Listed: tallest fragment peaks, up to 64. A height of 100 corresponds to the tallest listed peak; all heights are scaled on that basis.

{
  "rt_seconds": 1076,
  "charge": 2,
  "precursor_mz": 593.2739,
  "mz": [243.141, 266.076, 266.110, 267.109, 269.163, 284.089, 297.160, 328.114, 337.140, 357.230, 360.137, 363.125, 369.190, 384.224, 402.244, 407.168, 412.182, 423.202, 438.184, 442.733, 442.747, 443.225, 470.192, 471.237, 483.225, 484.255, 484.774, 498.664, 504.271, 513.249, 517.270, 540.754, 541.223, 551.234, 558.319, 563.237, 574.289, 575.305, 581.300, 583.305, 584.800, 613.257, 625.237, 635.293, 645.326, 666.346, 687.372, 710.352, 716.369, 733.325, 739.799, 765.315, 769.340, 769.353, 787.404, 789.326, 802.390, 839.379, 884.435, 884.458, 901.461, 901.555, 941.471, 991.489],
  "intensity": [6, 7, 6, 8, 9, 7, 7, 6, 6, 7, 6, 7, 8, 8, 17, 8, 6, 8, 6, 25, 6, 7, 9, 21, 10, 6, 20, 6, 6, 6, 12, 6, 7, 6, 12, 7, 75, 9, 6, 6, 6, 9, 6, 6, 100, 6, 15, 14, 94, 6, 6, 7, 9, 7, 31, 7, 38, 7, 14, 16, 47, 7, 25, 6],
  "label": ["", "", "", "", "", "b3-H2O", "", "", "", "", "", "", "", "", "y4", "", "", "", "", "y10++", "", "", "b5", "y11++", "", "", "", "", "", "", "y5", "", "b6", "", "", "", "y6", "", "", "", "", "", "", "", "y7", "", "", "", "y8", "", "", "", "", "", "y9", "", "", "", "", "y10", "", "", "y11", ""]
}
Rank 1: DEGPAAAGDGLGR
Assignment confidence: 0.99
PTMs: none
Share of listed intensity explained: 49%
Bond coverage: 8 of 12
Protein: Solute carrier family 12 member 2 (SLC12A2, P55011)
Location: 58-70
Protein's organism: Homo sapiens

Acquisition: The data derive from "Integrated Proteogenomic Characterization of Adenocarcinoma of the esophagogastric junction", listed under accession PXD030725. Organism of origin: Homo sapiens. Recorded for this sample: material: esophagogastric junction tissue. Digestion: trypsin. The experiment used autoflex as its mass spectrometer.